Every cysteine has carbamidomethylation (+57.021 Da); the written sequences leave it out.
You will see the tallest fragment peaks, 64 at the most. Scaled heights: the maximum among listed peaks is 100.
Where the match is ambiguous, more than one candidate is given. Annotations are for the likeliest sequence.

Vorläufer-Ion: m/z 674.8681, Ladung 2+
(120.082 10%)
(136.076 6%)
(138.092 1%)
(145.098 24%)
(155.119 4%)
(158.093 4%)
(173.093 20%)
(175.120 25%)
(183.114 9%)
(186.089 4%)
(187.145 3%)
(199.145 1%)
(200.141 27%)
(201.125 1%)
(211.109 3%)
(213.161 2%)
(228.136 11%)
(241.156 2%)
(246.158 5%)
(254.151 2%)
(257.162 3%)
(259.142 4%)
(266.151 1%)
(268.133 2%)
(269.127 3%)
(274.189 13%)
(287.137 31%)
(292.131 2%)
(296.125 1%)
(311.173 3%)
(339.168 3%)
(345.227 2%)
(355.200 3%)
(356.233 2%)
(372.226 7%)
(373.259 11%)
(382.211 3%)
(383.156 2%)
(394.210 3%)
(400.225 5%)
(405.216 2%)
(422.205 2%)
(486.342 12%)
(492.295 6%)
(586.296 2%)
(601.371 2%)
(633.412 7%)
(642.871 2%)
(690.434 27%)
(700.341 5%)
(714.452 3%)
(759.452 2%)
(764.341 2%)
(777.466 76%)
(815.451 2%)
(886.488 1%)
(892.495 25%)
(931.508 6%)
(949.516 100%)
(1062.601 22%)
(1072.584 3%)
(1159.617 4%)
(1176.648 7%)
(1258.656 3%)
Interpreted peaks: 175.120: y1 | 274.189: y2 | 373.259: y3 | 486.342: y4 | 633.412: y5 | 690.434: y6 | 777.466: y7 | 892.495: y8 | 949.516: y9 | 1062.601: y10 | 1176.648: y11 | 173.093: b2 | 287.137: b3 | 400.225: b4 | 158.093: y1-NH3 | 257.162: y2-NH3 | 356.233: y3-NH3 | 759.452: y7-H2O | 931.508: y9-H2O | 1159.617: y11-NH3 | 269.127: b3-H2O | 382.211: b4-H2O | 145.098: a2 | 259.142: a3 | 372.226: a4 | 186.089: AN internal | 199.145: VV internal | 200.141: NL-CO internal | 213.161: LV internal | 228.136: NL internal | 292.131: SGF internal | 405.216: SGFL internal | 120.082: Imm-F
Ranked matches:
1. TANLGDSGFLVVR (prob. 0.99)
PTMs: none
Chemical formula: C59H97N17O19
Calculated mass: 1347.7147 Da
Share of listed intensity explained: 85%
Protein: Protein phosphatase PTC7 homolog (PPTC7, Q8NI37)
Residues: 153-165

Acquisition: The sample was sourced from Homo sapiens. Fragment ions were generated by HCD.